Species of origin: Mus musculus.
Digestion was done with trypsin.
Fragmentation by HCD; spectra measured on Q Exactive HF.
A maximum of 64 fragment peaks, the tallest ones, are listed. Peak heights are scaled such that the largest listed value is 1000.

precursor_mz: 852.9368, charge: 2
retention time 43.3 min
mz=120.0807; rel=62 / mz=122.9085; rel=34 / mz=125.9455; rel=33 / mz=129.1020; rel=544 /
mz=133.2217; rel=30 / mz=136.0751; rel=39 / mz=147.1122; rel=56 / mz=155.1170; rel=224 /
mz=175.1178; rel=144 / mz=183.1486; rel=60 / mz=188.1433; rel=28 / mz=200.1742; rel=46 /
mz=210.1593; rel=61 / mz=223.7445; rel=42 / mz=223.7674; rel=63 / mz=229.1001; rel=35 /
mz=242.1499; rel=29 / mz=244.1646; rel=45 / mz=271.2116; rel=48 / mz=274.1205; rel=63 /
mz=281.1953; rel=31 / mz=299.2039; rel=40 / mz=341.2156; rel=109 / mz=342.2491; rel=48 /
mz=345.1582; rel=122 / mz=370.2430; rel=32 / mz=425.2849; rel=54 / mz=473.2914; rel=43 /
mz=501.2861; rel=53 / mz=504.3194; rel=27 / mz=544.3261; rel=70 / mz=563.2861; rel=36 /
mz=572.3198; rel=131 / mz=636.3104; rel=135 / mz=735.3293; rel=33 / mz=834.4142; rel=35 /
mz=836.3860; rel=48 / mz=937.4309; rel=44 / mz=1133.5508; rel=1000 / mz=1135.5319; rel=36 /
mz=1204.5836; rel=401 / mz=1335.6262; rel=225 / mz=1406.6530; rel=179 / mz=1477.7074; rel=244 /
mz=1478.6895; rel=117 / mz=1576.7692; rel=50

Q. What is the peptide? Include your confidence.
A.
* KVAAMAPVTAEGFQER (0.99)

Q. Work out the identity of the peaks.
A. 120.0807 immonium F, 175.1178 y1, 200.1742 a2, 210.1593 b2-H2O, 242.1499 internal VAA, 271.2116 a3, 274.1205 internal AAM, 281.1953 b3-H2O, 299.2039 b3, 342.2491 a4, 345.1582 internal AAMA, 370.2430 b4, 501.2861 b5, 544.3261 a6, 572.3198 b6, 636.3104 y5, 836.3860 y7, 937.4309 y8, 1133.5508 y10, 1204.5836 y11, 1335.6262 y12, 1406.6530 y13, 1477.7074 y14, 1576.7692 y15